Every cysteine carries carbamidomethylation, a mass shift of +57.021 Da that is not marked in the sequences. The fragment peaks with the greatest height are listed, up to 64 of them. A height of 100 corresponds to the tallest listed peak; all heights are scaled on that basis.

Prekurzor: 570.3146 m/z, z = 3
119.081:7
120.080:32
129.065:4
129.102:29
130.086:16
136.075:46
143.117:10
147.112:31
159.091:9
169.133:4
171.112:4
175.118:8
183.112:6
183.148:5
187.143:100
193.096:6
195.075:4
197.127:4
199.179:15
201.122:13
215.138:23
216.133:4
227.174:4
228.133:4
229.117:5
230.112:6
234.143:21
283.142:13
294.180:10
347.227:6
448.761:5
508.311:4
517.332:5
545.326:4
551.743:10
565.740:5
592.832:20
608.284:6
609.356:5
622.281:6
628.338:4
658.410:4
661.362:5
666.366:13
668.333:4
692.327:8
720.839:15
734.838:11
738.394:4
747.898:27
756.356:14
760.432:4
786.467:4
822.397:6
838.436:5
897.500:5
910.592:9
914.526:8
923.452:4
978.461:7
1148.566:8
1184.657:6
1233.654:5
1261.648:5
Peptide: TLYFPLRADDGLLSK (0.99)
Formula: C79H125N19O23
Calculated monoisotopic mass: 1707.9196 Da
Intensity explained: 60%
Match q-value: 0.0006
Organism: Sparus aurata
Measured neutral mass: 1707.922 Da
Order not shown by the fragments: T1-L2, P5-D10, G11-L12
Peak annotations: a2+ (187.143); immonium Y (136.075); immonium F (120.080); y1+ (147.112); y1-H2O+ (129.102); y13++ (747.898); b2+ (215.138); y2+ (234.143); y11++ (592.832); y1-NH3+ (130.086); y12++ (666.366); LS internal (201.122); GL-CO internal (143.117); y3+ (347.227); y11+ (1184.657); LS-H2O internal (183.112); y5+ (517.332); y2-H2O+ (216.133); PLRADD internal (668.333); b13++ (738.394); b2-H2O+ (197.127); GL internal (171.112)
Probably co-isolated: LIQQILDAVK (2+, m/z 570.85): b2+ (227.174); y5+ (545.326); y6+ (658.410); y7+ (786.467); y8+ (914.526)

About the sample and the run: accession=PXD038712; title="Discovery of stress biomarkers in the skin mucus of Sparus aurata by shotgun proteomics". Sample origin: Sparus aurata. The protease used was trypsin. Acquired on Q Exactive.